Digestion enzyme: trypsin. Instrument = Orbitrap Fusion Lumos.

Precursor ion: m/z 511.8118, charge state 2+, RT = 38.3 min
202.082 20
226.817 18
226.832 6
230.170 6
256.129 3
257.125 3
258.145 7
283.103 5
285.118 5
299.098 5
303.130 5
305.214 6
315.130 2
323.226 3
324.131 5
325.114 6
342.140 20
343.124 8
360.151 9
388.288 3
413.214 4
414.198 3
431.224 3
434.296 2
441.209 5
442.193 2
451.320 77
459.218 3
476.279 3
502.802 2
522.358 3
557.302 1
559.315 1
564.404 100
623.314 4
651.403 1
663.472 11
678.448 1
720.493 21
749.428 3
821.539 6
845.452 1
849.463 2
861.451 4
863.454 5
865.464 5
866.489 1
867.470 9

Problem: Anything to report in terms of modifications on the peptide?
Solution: Yes, report a TMTpro tag on K7.

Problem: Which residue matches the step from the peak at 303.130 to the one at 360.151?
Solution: Difference 57.021, in line with glycine (G) (residue mass 57.021).

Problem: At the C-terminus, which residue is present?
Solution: It is lysine (K).

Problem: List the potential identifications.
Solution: SNTGVLK[TMTpro], confident

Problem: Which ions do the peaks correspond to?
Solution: 451.320 -> y1; 564.404 -> y2; 663.472 -> y3; 720.493 -> y4; 821.539 -> y5; 202.082 -> b2; 303.130 -> b3; 360.151 -> b4; 459.218 -> b5; 434.296 -> y1-NH3; 285.118 -> b3-H2O; 342.140 -> b4-H2O; 343.124 -> b4-NH3; 441.209 -> b5-H2O; 442.193 -> b5-NH3; 431.224 -> a5; 502.802 -> parent-H2O(2+); 258.145 -> int(TGV); 305.214 -> intact tag

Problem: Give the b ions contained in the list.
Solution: b2, b3, b4 and b5.

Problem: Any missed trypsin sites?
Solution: None present.